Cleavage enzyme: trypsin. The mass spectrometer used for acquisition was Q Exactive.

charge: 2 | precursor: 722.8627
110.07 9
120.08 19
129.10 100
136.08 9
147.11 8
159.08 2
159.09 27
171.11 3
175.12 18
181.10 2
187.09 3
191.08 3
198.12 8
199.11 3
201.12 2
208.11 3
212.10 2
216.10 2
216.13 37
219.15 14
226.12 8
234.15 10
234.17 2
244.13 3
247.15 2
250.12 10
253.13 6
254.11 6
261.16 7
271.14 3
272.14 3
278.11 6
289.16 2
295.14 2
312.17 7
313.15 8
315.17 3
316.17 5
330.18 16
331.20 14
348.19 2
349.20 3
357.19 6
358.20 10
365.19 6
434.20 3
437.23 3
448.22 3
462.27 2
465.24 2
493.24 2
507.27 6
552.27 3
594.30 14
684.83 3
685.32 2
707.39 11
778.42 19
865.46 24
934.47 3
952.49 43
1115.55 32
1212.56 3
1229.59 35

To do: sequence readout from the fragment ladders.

The precursor sits at m/z 722.8627 with charge 2+, so the neutral mass is 1443.711 Da.

The y series goes from the C-terminus, and its starting value is water plus a proton (19.018):
y1 175.12: +156.10 = R
y2 289.16: +114.04 = N
y4 507.27: +218.11 = possibly A + F (order not shown)
y5 594.30: +87.03 = S
y6 707.39: +113.09 = L/I
y7 778.42: +71.03 = A
y8 865.46: +87.04 = S
y9 952.49: +87.03 = S
y10 1115.55: +163.06 = Y
y11 1229.59: +114.04 = N
Intact peptide (MH+) less the final y ion: 215.13 = possibly K + S (order not shown)

Series: b; read from: N-terminus; start: a proton (1.007):
b2 216.13: +215.12 = possibly K + S (order not shown)
b3 330.18: +114.05 = N
b4 493.24: +163.06 = Y

The steps fix [gap 215.12]NYSSALS[gap 218.11]NR, where a mass stands for residues that they leave open. L = Leu or Ile.

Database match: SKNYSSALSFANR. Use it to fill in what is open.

215.12: SK, 215.127 by calculation
218.11: FA, 218.106 by calculation
The whole peptide comes to 1443.711 Da, against 1443.711 measured.

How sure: secure, 99%
Annotation:
* 120.08 = imm. F
* 136.08 = imm. Y
* 159.08 = int. SA
* 175.12 = y1
* 198.12 = b2-H2O
* 199.11 = b2-NH3
* 201.12 = int. LS
* 216.13 = b2
* 250.12 = int. NY-CO
* 272.14 = y2-NH3
* 278.11 = int. NY
* 289.16 = y2
* 312.17 = b3-H2O
* 313.15 = b3-NH3
* 330.18 = b3
* 348.19 = int. LSF
* 465.24 = a4
* 493.24 = b4
* 507.27 = y4
* 594.30 = y5
* 707.39 = y6
* 778.42 = y7
* 865.46 = y8
* 934.47 = y9-H2O
* 952.49 = y9
* 1115.55 = y10
* 1212.56 = y11-NH3
* 1229.59 = y11